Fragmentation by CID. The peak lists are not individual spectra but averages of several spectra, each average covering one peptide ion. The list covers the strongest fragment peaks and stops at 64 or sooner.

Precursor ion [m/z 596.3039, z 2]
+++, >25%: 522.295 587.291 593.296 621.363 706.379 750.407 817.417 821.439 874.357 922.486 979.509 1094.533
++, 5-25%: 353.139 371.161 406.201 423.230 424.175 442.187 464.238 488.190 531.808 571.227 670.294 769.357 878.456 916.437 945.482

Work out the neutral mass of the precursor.
1190.593 Da, from (m/z − 1.00728) × 2.

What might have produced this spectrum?
1. PN[Deamidated]GTAEVVFTR (99%)

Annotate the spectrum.
423.23 y3, 522.30 y4, 621.36 y5, 750.41 y6, 821.44 y7, 922.49 y8, 979.51 y9, 1094.53 y10, 442.19 b5, 571.23 b6, 670.29 b7, 769.36 b8, 916.44 b9, 406.20 y3-17, 353.14 b4-18, 424.18 b5-18, 587.29 precursor-18^2

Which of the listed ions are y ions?
y3, y4, y5, y6, y7, y8, y9 and y10.

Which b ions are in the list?
b5, b6, b7, b8 and b9.

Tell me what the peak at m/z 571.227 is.
The m/z 571.227 peak is b6, meaning the first 6 residues (PNGTAE), charge 1+.